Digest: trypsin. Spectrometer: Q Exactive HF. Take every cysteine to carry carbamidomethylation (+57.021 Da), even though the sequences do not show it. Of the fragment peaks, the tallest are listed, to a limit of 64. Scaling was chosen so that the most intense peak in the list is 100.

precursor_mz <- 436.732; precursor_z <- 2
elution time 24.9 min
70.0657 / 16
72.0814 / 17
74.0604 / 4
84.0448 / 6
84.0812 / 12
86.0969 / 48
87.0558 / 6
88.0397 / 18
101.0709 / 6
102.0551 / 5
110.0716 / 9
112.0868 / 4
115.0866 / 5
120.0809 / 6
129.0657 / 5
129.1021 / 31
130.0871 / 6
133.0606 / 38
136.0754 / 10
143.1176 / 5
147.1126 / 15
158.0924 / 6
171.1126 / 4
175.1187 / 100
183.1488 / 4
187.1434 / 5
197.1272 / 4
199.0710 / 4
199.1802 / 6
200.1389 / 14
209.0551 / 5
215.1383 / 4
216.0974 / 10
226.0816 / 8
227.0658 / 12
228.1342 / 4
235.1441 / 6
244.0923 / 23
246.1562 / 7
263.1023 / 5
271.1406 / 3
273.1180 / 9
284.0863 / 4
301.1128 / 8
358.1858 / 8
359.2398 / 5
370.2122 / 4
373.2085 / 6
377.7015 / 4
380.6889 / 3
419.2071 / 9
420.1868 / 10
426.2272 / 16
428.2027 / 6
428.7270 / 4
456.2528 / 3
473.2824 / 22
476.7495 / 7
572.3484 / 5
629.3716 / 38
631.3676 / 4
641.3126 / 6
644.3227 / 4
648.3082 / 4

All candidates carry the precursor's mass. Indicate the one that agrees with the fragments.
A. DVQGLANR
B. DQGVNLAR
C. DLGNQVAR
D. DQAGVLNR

(B)

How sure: 99%
Explained peaks:
imm. V 72.0814
imm. Q-NH3 84.0448
imm. L/I 86.0969
imm. N 87.0558
a1 88.0397
imm. Q 101.0709
imm. R-NH3 112.0868
y1-NH3 158.0924
y1 175.1187
internal NL-CO 200.1389
a2 216.0974
b2-H2O 226.0816
b2-NH3 227.0658
internal NL 228.1342
b2 244.0923
y2 246.1562
internal GVN 271.1406
a3 273.1180
b3-NH3 284.0863
b3 301.1128
y3 359.2398
y4-NH3 456.2528
y4 473.2824
y5 572.3484
y6 629.3716